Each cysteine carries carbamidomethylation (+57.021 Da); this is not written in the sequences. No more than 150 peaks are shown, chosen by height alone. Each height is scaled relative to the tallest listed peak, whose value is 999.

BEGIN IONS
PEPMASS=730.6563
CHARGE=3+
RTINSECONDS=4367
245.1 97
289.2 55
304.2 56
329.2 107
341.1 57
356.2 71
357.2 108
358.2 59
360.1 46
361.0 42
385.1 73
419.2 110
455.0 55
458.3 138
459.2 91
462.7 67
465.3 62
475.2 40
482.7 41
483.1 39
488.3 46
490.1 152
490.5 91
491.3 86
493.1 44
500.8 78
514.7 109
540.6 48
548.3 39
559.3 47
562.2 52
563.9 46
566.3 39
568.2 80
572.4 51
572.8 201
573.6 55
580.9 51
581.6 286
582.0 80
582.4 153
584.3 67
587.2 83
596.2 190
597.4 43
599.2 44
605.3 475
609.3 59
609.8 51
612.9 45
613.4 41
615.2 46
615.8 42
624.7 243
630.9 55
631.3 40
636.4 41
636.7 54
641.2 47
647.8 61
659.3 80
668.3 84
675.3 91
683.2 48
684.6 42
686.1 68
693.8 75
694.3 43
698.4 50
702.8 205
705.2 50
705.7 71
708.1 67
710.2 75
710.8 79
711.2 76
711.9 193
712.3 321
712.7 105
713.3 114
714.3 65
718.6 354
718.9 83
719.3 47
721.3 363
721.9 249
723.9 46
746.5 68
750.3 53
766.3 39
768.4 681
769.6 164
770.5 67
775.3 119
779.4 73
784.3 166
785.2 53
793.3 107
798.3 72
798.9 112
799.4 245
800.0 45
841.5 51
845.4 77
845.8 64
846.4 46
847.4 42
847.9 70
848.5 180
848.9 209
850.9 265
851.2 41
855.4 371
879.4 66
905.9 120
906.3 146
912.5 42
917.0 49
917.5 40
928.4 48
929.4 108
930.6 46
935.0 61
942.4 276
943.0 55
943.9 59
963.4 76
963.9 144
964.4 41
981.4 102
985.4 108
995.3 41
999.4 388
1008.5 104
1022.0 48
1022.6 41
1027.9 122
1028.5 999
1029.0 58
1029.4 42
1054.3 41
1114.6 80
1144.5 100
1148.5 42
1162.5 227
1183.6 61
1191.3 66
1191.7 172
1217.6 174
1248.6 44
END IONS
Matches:
1. FIHVSTDEVYGSSYDGEER - 0.99
PTMs: none
Molecular formula: C95H136N24O36
Precursor error: -3.6 ppm
Protein match: NAD(P)-binding domain-containing protein (AB1Y20_022834, A0AB34JEV9)
Position in protein: 139-157
Observed mass: 2188.947 Da
Residues the ladder does not order: F1-S5, T6-E8, G16-E17
Marked peaks: y_2+ 304.2, y_4+ 490.1, y_5+ 605.3, y_6+ 768.4, y_7+ 855.4, y_8+ 942.4, y_9+ 999.4, y_10+ 1162.5, y_10++ 581.6, y_11++ 631.3, b_5+ 584.3, b_8+ 929.4, b_9+ 1028.5, b_9++ 514.7, b_10+ 1191.7, b_10++ 596.2, b_11+ 1248.6, b_11++ 624.7, b_12++ 668.3, b_13++ 712.3, b_14++ 793.3, b_15++ 850.9, b_18++ 1008.5, y_6-H2O+ 750.3, y_9-H2O+ 981.4, y_10-H2O++ 572.8, b_13-H2O++ 702.8, b_14-H2O++ 784.3, y_6+ isotope 769.6, b_8+ isotope 930.6

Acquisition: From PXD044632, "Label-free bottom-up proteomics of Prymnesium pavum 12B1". The sample was obtained from Prymnesium parvum. Sample conditions: strain: 12B1; material: lyophilized cell pellet; extract: tryptic peptides (urea/SDS lysate). Peptides were generated by digestion with trypsin. Instrument: Orbitrap Fusion (fragmentation by CID). Fragment masses are of low resolution, good to about 0.5 m/z.